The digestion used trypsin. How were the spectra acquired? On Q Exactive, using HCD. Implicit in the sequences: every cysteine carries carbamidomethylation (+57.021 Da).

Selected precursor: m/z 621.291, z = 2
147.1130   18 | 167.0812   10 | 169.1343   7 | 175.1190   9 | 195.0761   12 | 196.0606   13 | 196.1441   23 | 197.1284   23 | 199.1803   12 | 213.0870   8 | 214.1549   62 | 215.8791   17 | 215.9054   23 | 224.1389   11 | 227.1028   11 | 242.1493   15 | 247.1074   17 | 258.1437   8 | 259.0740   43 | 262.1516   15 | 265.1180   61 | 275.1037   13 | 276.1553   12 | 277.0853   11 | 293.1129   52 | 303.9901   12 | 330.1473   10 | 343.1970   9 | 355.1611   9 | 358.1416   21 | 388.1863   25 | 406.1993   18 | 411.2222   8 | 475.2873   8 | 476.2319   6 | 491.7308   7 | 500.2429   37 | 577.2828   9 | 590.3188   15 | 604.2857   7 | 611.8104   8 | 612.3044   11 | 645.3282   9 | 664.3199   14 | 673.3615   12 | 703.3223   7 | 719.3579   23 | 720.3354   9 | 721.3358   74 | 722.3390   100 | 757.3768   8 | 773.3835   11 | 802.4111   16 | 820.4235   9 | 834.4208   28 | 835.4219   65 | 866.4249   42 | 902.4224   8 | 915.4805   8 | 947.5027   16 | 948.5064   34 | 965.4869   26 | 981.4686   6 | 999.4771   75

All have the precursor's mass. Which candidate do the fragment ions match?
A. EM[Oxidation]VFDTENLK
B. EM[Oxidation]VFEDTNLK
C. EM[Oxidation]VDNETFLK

It is B, EM[Oxidation]VFEDTNLK. Matched b and y ion counts: 5 for A, 7 for B and 4 for C.

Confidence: 99%
Peaks accounted for: y1 (147.1130), y4 (475.2873), y5 (590.3188), y6 (719.3579), y7 (866.4249), y8 (965.4869), b2 (277.0853), b2-CH4SO (213.0870), b2-H2O (259.0740), b3-H2O (358.1416)
Looks chimeric with: EYLLGSTAEEK/2 at m/z 620.31, with y2 (276.1553), b2 (293.1129), b3 (406.1993), y4 (476.2319), y5 (577.2828), y6 (664.3199), y7 (721.3358), y8 (834.4208), b8 (835.4219), y9 (947.5027)